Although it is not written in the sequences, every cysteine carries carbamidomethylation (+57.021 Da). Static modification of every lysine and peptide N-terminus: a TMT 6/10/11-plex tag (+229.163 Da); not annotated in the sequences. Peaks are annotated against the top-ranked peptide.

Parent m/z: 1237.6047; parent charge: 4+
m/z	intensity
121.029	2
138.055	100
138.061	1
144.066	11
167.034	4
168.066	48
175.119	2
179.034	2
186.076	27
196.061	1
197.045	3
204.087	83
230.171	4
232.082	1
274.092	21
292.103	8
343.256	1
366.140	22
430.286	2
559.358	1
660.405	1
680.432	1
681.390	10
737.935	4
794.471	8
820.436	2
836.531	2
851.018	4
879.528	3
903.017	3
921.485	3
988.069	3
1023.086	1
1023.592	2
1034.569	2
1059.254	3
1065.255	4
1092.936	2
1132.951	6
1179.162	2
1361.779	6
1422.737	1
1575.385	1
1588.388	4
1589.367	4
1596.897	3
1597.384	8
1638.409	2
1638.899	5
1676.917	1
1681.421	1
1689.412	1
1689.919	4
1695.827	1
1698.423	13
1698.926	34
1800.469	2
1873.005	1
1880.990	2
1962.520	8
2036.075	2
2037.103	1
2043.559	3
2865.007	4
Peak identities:
138.055 → HexNAc fragment oxonium
144.066 → HexNAc fragment oxonium
168.066 → HexNAc-2H2O oxonium
175.119 → y1
186.076 → HexNAc-H2O oxonium
204.087 → HexNAc oxonium
230.171 → intact tag
343.256 → b1
366.140 → HexHexNAc oxonium
430.286 → b2
559.358 → y5
660.405 → y6
680.432 → b4
681.390 → b10^2+
737.935 → b11^2+
794.471 → b12^2+
820.436 → y7
836.531 → b5
851.018 → b13^2+
879.528 → b14^2+
921.485 → y8
1023.086 → b17^2+
1023.592 → b17^2+ isotope
1034.569 → y9
1361.779 → b10
1596.897 → Y0^2+
1698.423 → Y1^2+
1698.926 → Y1^2+ isotope
1873.005 → Y2+Fuc^2+
1880.990 → Y3^2+
Best candidate: LSLHRPALEDLLLGSEANLTCTLTGLR with an N-glycan of about 1753 Da, composition not settled, taking the precursor as the M+2 isotope peak [probable, 90%]

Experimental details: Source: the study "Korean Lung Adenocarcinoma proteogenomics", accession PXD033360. Sample: Homo sapiens. Sample details: material: lung tissue; clinical group: never-smoker lung adenocarcinoma without EGFR or ALK alteration; extract: tryptic peptides, high-pH reversed-phase fraction, global proteome; fraction: 23. The digestion used trypsin. Acquisition: HCD on Q Exactive.